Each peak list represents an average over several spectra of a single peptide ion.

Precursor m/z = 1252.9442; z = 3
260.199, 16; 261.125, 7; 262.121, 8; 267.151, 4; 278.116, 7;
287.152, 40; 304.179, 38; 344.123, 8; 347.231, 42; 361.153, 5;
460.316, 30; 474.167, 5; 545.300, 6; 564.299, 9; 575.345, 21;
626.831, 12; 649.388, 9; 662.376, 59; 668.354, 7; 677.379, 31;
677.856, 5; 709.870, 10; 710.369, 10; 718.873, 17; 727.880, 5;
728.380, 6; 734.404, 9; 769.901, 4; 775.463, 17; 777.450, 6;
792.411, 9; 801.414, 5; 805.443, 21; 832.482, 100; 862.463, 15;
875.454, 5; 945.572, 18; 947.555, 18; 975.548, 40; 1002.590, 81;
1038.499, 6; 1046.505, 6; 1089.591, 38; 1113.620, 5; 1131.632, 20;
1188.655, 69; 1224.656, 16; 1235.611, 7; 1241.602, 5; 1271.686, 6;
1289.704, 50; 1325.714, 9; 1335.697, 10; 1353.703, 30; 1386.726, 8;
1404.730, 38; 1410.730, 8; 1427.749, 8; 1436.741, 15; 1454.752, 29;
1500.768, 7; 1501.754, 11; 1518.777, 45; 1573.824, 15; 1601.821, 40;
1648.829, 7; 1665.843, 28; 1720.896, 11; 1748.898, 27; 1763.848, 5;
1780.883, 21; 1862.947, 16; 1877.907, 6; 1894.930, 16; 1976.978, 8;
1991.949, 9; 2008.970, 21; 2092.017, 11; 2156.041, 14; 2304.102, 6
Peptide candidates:
#1 FRPYIGAGINYTTFFNNDFNDTGEGLGLSDLSLK 99%
Elemental formula: C171H250N42O54 | Order not fixed by the main ion series: F1-R2, P3-Y4, L33-K34
Fragment annotation: y(2) at 260.199, PY internal at 261.125, FN internal at 262.121, NY internal at 278.116, b(2)-NH3 at 287.152, b(2) at 304.179, NND internal at 344.123, y(3) at 347.231, y(4) at 460.316, b(10)^2 at 545.300, b(4) at 564.299, y(5) at 575.345, b(11)^2 at 626.831, a(5) at 649.388, y(6) at 662.376, b(12)-H2O^2 at 668.354, b(5) at 677.379, b(13)-H2O^2 at 718.873, b(13)^2 at 727.880, b(13)^2 13C at 728.380, b(6) at 734.404, y(7) at 775.463, a(7) at 777.450, b(14)-H2O^2 at 792.411, b(14)^2 at 801.414, b(7) at 805.443, y(8) at 832.482, b(8) at 862.463, y(9) at 945.572, a(9) at 947.555, b(9) at 975.548, y(10) at 1002.590, b(18)^2 at 1046.505, b(10) at 1089.591, y(11)-H2O at 1113.620, y(11) at 1131.632, y(12) at 1188.655, y(13)-H2O at 1271.686, y(13) at 1289.704, a(12) at 1325.714, b(12)-H2O at 1335.697, b(12) at 1353.703, y(14)-H2O at 1386.726, y(14) at 1404.730, b(13)-H2O at 1436.741, b(13) at 1454.752, y(15)-H2O at 1500.768, y(15)-NH3 at 1501.754, y(15) at 1518.777, a(14) at 1573.824, b(14) at 1601.821, y(16)-NH3 at 1648.829, y(16) at 1665.843, a(15) at 1720.896, b(15) at 1748.898, y(17)-NH3 at 1763.848, y(17) at 1780.883, b(16) at 1862.947, y(18) at 1894.930, b(17) at 1976.978, y(19)-NH3 at 1991.949, y(19) at 2008.970, b(18) at 2092.017, y(20) at 2156.041

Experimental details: The sample material stems from Escherichia coli. These are HCD spectra.